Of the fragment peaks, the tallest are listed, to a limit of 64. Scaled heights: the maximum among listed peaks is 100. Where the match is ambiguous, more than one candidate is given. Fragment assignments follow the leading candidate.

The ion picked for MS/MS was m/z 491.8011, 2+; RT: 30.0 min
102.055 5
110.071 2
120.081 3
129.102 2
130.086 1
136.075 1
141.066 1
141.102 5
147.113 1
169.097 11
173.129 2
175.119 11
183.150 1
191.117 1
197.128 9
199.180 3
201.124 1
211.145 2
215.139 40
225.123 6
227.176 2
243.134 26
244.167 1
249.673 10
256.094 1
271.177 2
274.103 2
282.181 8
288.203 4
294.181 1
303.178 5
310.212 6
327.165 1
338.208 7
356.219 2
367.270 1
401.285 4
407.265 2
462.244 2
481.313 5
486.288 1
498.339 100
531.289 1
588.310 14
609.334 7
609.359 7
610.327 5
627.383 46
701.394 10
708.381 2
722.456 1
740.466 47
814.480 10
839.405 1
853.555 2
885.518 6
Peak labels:
- y1+ +R, 175.119
- y2+ +I, 288.203
- y3+ +L, 401.285
- y4+ +P, 498.339
- y4++, 249.673
- y5+ +E, 627.383
- y6+ +I, 740.466
- y7+ +L, 853.555
- b2+ +EL, 243.134
- b3+ +I, 356.219
- y2-NH3+, 271.177
- y4-NH3+, 481.313
- y6-H2O+, 722.456
- b2-H2O+, 225.123
- b3-H2O+, 338.208
- a1+, 102.055
- a2+, 215.139
- int(PL-CO), 183.150
- int(LI-CO), 199.180
- int(PL), 211.145
- int(LI), 227.176
ID: ELIEPLIR
Conf.: 99%
Calculated monoisotopic mass: 981.5859 Da; Backbone bonds with an ion: 7 of 7; Source protein: Serine acetyltransferase (Amuc_0527, B2UNZ5); Protein positions: 87-94; Species: Akkermansia muciniphila

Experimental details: The material is from Akkermansia muciniphila ATCC BAA-835. Sample conditions: strain: MucT (ATCC BAA-835); material: cells; medium: basal medium; treatment: vehicle control; time: 12 h. Cleavage enzyme: trypsin. Setup: Orbitrap Exploris 480, HCD.